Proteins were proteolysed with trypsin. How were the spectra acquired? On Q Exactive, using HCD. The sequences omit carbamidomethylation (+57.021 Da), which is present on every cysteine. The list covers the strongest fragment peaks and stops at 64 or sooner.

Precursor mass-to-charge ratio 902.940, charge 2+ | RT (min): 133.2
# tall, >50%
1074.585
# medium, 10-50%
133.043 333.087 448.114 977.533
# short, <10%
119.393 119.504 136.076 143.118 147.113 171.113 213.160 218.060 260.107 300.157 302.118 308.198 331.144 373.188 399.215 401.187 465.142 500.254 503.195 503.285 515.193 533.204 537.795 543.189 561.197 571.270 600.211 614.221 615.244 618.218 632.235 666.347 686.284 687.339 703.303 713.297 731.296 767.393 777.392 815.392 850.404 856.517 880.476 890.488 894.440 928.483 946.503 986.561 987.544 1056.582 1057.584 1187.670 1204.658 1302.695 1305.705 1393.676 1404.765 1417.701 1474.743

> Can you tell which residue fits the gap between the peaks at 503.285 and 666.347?
The observed gap, 163.062, agrees with the residue mass of tyrosine (Y), 163.063.

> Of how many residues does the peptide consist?
It contains 16 residues.

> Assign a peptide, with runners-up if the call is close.
- AVCGDDLPPLTYDQLK [secure]

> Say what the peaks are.
C(cam) immonium = 133.043, Y immonium = 136.076, a(2) = 143.118, y(1) = 147.113, b(2) = 171.113, internal CG = 218.060, internal VC = 260.107, internal LPP = 308.198, b(3) = 331.144, internal CGD = 333.087, internal CGDD = 448.114, b(5) = 503.195, y(4) = 503.285, y(9)(2+) = 537.795, b(6)-H2O = 600.211, b(6) = 618.218, y(5) = 666.347, internal PPLTYD = 687.339, b(7)-H2O = 713.297, y(6) = 767.393, y(7) = 880.476, y(8) = 977.533, y(9)-H2O = 1056.582, y(9) = 1074.585, y(10) = 1187.670, y(11) = 1302.695, y(13) = 1474.743

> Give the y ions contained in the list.
y1, y4, y5, y6, y7, y8, y9, y10, y11 and y13.

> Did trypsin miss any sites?
No missed sites.

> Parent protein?
Lanosterol 14-alpha demethylase (CYP51, Q0KKP5, Gallus gallus), residues 312 to 327; number of other genes with the same peptide: 1.

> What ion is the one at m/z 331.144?
m/z 331.144, ion b(3), the first 3 residues (AVC), charge 1+.